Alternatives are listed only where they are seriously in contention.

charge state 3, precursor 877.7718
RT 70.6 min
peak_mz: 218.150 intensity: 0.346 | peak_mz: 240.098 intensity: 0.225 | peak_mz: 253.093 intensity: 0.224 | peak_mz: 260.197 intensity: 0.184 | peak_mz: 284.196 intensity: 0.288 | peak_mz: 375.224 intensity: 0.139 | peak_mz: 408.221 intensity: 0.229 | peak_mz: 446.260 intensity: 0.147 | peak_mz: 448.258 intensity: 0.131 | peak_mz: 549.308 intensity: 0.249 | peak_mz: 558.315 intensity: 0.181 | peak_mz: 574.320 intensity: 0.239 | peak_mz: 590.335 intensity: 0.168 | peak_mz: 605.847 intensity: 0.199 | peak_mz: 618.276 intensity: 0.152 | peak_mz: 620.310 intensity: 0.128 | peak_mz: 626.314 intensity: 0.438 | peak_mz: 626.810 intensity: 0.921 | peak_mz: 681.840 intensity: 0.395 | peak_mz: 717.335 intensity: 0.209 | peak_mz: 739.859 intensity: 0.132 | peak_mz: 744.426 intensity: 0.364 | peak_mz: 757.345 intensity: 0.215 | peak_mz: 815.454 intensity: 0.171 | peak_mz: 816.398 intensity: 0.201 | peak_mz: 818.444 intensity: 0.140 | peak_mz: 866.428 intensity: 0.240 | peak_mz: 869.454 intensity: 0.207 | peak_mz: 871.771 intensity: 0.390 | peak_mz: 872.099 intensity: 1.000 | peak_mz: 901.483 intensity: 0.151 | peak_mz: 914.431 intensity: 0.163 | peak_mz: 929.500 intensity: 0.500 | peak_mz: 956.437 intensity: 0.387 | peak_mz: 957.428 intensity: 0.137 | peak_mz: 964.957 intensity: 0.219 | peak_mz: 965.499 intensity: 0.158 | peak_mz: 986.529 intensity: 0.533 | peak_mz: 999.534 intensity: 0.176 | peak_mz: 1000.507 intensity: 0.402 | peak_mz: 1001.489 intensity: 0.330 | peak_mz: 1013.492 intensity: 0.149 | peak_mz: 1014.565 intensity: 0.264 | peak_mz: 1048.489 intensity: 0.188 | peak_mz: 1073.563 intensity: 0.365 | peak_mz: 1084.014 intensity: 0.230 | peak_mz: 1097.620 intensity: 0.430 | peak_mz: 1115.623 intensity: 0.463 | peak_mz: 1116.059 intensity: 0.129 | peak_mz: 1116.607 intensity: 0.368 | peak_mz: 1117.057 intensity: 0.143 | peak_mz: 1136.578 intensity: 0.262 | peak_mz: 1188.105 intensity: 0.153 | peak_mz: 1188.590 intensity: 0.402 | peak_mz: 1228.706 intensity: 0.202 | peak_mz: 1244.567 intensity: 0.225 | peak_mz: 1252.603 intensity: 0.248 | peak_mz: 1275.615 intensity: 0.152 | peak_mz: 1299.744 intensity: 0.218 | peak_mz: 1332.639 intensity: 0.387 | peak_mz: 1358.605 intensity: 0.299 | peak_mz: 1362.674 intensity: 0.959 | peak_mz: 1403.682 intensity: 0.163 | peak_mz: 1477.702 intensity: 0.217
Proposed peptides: {"QQGSPHVVLAHDPEGNFDIAAMVAK": "90%"}
Modifications: none
Calculated mass: 2630.2911 Da
Mass error: +0.9 ppm
Share of listed intensity explained: 46%
Cleavages seen: 10 of 24
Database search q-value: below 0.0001
Source protein: Carbamoyl phosphate synthase small chain (carA, A1B413)
Measured neutral mass: 2630.294 Da
Fragment ions:
218.15 → y2
240.10 → b2-NH3
253.09 → internal HD
284.20 → internal VLA
448.26 → y4
590.34 → y6
626.31 → b12-H2O++
626.81 → b12-NH3++
681.84 → y13++
717.34 → b7-NH3
739.86 → b14-NH3++
816.40 → b8-NH3
818.44 → y8
871.77 → parent-H2O+++
872.10 → parent-NH3+++
956.44 → b18-NH3++
964.96 → b18++
999.53 → b10-H2O
1048.49 → b20-NH3++
1084.01 → b21-NH3++
1116.06 → y21++
1136.58 → y11
1188.11 → y23++
1252.60 → b12-NH3
1362.67 → y13
1477.70 → y14

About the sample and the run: Sampled organism(s): Paracoccus denitrificans SD1. Sample conditions: material: cells. Peptides were produced with trypsin as the protease. Instrument and fragmentation method: Orbitrap Exploris 480, HCD.